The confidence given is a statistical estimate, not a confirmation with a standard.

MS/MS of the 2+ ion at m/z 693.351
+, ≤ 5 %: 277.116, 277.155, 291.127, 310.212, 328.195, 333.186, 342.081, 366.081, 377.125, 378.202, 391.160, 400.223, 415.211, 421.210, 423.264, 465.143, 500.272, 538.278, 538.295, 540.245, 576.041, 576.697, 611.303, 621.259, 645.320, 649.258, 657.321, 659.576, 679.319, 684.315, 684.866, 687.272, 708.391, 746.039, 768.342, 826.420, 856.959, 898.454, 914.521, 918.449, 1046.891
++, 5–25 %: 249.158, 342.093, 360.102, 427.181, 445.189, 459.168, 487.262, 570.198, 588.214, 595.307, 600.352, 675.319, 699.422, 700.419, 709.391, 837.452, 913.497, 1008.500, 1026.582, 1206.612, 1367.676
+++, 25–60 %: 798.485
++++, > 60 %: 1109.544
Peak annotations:
* 400.223 = y3
* 487.262 = y4
* 600.352 = y5
* 699.422 = y6
* 798.485 = y7
* 913.497 = y8
* 1026.582 = y9
* 360.102 = b3
* 588.214 = b5
* 687.272 = b6
* 342.093 = b3-H2O
* 570.198 = b5-H2O
* 768.342 = b7-H2O
* 459.168 = int(DDLD)
Best hit: EDDLDVVLSPQR, very high, 99%
Elemental formula: C58H96N16O23
Intensity explained: 25%
From protein: Eukaryotic translation initiation factor 4E transporter (EIF4ENIF1, Q9NRA8)
Location: 107-118

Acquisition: The sample was taken from Homo sapiens. Recorded for this sample: strain: FreeStyle 293-F; material: cells; treatment: vehicle (DMSO); time: 10 min. The protein sample was treated with trypsin for digestion.